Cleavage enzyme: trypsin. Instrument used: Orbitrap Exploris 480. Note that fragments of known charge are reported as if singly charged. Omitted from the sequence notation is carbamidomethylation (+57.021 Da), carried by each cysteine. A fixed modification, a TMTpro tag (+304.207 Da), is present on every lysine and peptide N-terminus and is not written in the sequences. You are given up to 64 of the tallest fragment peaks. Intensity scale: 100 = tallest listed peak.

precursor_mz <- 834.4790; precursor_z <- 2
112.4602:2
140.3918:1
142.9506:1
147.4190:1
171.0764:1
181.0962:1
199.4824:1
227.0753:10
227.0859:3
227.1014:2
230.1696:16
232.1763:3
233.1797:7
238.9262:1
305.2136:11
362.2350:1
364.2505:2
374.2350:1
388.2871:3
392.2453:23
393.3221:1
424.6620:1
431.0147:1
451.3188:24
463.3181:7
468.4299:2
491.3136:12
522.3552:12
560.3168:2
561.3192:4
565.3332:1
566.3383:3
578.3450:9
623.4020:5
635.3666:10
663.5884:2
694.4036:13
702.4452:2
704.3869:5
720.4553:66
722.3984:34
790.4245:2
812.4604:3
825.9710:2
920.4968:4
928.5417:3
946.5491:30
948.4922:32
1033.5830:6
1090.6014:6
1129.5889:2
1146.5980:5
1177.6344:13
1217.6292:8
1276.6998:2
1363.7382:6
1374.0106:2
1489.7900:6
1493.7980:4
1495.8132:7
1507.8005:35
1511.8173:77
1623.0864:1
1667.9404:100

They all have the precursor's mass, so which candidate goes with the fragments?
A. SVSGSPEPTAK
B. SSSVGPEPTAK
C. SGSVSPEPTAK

(A)
For the b and y ions, the match counts are 17 for A, 11 for B and 13 for C.

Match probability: 99%
Peak identities: {"int(PE)": 227.1014, "tag ion": 305.2136, "a1": 364.2505, "b1": 392.2453, "y1": 451.3188, "a2": 463.3181, "b2": 491.3136, "y2": 522.3552, "b3": 578.3450, "y3": 623.4020, "b4": 635.3666, "a5": 694.4036, "y4-H2O": 702.4452, "b5-H2O": 704.3869, "y4": 720.4553, "b5": 722.3984, "a7": 920.4968, "y6-H2O": 928.5417, "y6": 946.5491, "b7": 948.4922, "y7": 1033.5830, "y8": 1090.6014, "b9": 1146.5980, "y9": 1177.6344, "b10": 1217.6292, "y10": 1276.6998, "precursor": 1667.9404}